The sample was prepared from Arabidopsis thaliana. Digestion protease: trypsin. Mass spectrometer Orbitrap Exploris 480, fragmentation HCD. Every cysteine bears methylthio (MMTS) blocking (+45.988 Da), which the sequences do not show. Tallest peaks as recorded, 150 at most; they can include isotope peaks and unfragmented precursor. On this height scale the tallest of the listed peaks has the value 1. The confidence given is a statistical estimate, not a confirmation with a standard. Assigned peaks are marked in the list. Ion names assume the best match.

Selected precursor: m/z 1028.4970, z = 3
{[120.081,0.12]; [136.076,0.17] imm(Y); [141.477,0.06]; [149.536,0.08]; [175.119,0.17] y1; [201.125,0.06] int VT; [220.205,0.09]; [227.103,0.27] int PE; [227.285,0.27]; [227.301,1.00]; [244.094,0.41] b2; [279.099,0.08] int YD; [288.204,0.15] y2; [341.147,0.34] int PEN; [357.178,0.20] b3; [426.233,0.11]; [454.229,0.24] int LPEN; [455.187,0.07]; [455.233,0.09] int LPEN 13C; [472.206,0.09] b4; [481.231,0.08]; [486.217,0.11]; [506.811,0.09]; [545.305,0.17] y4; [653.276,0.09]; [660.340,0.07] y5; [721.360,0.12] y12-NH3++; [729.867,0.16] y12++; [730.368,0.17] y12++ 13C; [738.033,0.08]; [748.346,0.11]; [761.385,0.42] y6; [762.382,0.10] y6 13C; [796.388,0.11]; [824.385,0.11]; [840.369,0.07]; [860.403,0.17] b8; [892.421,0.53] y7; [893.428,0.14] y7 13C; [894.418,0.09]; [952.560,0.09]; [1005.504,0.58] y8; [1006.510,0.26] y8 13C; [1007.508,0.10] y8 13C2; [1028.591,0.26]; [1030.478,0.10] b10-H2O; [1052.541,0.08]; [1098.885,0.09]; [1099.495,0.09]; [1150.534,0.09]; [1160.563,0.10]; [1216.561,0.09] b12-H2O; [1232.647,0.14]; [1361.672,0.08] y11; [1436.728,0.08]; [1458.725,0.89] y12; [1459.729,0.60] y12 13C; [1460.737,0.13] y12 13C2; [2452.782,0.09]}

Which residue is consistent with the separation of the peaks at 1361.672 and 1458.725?
A residue mass of 97.053, that of proline (P), matches the observed gap of 97.053.

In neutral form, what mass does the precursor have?
Evaluating 3 × (m/z − 1.00728) gives 3082.469 Da.

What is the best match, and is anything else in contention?
1. DQLDTTSVTSSVYDLPENILMTDQEIR: 0.99

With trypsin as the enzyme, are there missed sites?
No, none.